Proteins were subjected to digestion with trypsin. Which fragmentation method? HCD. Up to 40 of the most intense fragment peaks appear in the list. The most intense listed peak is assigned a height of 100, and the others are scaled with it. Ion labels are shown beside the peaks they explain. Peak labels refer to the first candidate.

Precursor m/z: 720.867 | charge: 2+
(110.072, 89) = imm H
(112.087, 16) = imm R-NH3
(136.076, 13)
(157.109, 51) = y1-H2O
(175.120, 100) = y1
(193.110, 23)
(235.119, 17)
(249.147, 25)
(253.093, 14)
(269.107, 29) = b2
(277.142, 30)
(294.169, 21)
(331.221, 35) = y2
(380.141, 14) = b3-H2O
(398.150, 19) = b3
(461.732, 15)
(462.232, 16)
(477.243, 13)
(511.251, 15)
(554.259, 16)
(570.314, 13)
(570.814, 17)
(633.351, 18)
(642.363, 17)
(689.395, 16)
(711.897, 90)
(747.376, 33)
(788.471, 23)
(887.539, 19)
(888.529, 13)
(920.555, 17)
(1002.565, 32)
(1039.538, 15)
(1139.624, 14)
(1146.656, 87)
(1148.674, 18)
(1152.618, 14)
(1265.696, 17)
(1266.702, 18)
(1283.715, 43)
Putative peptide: HMEIIEEIDRR
Conf.: highly likely
Molecular formula: C60H101N19O20S | Monoisotopic mass: 1439.7191 Da | Explained intensity: 32% | Bonds covered: 4 of 10 | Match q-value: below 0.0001 | Measured neutral mass: 1439.719 Da | Residues whose order the peaks leave open: H1-M2, I4-D9
Probably co-isolated: STIHDVVLVGGSTR, charge 2, m/z 720.89; its peaks: y5 477.243, b5 554.259, y7 689.395, y10 1002.565, y11 1139.624